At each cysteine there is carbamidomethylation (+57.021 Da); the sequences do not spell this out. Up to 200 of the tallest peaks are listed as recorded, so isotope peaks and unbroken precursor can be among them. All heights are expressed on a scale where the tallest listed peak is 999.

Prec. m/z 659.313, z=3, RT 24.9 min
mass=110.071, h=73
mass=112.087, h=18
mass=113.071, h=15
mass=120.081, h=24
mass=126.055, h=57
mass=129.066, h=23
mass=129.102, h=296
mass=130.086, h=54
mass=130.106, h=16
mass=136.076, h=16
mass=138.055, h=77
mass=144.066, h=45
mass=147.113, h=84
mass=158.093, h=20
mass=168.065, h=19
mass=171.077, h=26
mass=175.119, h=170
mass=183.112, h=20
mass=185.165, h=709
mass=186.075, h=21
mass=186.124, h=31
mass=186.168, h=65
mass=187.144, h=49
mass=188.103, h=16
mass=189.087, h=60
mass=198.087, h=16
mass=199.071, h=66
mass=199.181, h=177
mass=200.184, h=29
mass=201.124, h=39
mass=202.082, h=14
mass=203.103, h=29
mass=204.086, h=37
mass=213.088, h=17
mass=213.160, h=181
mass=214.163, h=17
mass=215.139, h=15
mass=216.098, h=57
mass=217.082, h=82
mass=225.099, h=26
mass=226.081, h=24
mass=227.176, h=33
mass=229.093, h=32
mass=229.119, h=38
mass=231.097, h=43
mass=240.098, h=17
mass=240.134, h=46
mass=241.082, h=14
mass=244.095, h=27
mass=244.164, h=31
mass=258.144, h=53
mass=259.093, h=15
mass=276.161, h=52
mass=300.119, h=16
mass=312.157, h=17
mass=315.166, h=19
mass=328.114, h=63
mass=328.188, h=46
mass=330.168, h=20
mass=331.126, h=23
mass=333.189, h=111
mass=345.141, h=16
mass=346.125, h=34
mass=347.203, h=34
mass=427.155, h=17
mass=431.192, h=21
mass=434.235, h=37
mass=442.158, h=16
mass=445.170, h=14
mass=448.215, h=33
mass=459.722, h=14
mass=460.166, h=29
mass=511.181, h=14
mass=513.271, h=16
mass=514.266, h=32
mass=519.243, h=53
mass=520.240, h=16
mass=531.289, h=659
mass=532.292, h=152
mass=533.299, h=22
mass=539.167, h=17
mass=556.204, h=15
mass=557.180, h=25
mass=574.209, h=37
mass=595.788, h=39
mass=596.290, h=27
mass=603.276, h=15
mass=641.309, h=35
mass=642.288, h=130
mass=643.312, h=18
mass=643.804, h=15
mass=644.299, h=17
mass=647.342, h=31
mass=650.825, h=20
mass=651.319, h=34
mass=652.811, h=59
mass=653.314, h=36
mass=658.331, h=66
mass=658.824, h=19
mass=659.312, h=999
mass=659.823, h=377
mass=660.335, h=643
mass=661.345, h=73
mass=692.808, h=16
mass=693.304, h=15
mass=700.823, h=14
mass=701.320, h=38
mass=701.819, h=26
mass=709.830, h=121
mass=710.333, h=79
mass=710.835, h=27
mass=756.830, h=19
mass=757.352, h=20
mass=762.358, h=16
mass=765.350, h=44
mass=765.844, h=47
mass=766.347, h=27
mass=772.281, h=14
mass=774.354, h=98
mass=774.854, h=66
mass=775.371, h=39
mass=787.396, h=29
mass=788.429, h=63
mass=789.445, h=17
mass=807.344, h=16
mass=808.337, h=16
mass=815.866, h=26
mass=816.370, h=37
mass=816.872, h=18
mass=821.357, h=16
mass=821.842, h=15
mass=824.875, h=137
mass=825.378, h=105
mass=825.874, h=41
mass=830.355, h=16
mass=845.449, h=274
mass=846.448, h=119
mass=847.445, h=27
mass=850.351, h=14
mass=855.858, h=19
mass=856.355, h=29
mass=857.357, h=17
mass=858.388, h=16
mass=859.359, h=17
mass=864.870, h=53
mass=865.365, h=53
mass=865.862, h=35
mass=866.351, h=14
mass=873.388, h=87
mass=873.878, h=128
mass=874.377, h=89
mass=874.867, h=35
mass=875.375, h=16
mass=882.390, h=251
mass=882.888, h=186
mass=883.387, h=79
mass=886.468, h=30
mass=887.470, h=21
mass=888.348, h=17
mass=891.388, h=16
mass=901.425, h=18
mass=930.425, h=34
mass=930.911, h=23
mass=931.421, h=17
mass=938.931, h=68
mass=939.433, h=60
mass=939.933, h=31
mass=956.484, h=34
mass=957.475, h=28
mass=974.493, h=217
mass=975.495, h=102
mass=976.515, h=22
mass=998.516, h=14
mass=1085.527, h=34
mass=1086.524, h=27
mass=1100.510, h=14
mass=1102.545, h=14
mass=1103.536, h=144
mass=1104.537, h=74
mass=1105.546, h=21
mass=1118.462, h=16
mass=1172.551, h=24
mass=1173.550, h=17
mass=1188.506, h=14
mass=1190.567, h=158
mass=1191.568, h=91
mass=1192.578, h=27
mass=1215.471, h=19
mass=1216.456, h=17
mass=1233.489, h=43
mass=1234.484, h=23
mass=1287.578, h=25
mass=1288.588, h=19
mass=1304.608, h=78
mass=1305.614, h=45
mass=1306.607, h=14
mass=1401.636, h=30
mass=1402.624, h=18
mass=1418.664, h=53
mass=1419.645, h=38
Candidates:
1. VLDTENNSEEGKEPSATR	confident, 99%
Formula: C79H130N24O35
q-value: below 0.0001
From protein: Actin cross-linking family 7 (MACF1, A0A5F9DUI0)
Protein positions: 3971-3988
Species: Oryctolagus cuniculus
Order not fixed by the main ion series: K12-E13, A16-T17
Peaks accounted for: 175.119 -> y1; 347.203 -> y3; 434.235 -> y4; 531.289 -> y5; 788.429 -> y7; 845.449 -> y8; 974.493 -> y9; 1103.536 -> y10; 1190.567 -> y11; 595.788 -> y11^2+; 1304.608 -> y12; 652.811 -> y12^2+; 1418.664 -> y13; 709.830 -> y13^2+; 774.354 -> y14^2+; 824.875 -> y15^2+; 882.390 -> y16^2+; 938.931 -> y17^2+; 213.160 -> b2; 328.188 -> b3; 873.388 -> b8; 1188.506 -> b11; 158.093 -> y1-NH3; 514.266 -> y5-NH3; 643.312 -> y6-NH3; 956.484 -> y9-H2O; 1085.527 -> y10-H2O; 1172.551 -> y11-H2O; 1287.578 -> y12-NH3; 643.804 -> y12-H2O^2+; 644.299 -> y12-NH3^2+; 1401.636 -> y13-NH3; 700.823 -> y13-H2O^2+; 701.320 -> y13-NH3^2+; 765.350 -> y14-H2O^2+; 765.844 -> y14-NH3^2+; 815.866 -> y15-H2O^2+; 816.370 -> y15-NH3^2+; 873.878 -> y16-NH3^2+; 930.425 -> y17-NH3^2+; 185.165 -> a2; 659.312 -> parent^3+; 186.124 -> int GK; 189.087 -> int DT-CO; 199.071 -> int DT-H2O; 201.124 -> int LD-CO; 202.082 -> int NS; 203.103 -> int TE-CO; 213.088 -> int TE-H2O; 216.098 -> int EN-CO; 217.082 -> int DT; 226.081 -> int EN-H2O; 229.093 -> int NN; 229.119 -> int LD; 231.097 -> int TE; 240.134 -> int KE-H2O; 241.082 -> int EE-H2O; 244.095 -> int EN; 258.144 -> int KE; 259.093 -> int EE; 312.157 -> int LDT-H2O; 315.166 -> int EGK; 328.114 -> int DTE-H2O; 330.168 -> int LDT; 331.126 -> int NSE; 345.141 -> int TEN; 346.125 -> int DTE; 445.170 -> int ENNS; 460.166 -> int DTEN; 112.087 -> Imm-R-NH3; 186.168 -> a2 isotope; 214.163 -> b2 isotope; 532.292 -> y5 isotope; 533.299 -> y5 2nd isotope; 596.290 -> y11^2+ isotope; 653.314 -> y12^2+ isotope; 701.819 -> y13-NH3^2+ isotope; 710.333 -> y13^2+ isotope; 710.835 -> y13^2+ 2nd isotope; 766.347 -> y14-NH3^2+ isotope; 774.854 -> y14^2+ isotope; 816.872 -> y15-NH3^2+ isotope; 825.378 -> y15^2+ isotope; 825.874 -> y15^2+ 2nd isotope; 846.448 -> y8 isotope; 847.445 -> y8 2nd isotope; 874.377 -> y16-NH3^2+ isotope; 882.888 -> y16^2+ isotope; 883.387 -> y16^2+ 2nd isotope; 939.433 -> y17^2+ isotope; 939.933 -> y17^2+ 2nd isotope; 975.495 -> y9 isotope; 1086.524 -> y10-H2O isotope; 1104.537 -> y10 isotope; 1105.546 -> y10 2nd isotope; 1173.550 -> y11-H2O isotope; 1191.568 -> y11 isotope; 1192.578 -> y11 2nd isotope; 1288.588 -> y12-NH3 isotope; 1305.614 -> y12 isotope; 1306.607 -> y12 2nd isotope

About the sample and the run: Species: Oryctolagus cuniculus. Experimental condition: material: brain-derived extracellular vesicles. Peptides were produced with trypsin as the protease. The instrument used was Orbitrap Exploris 240.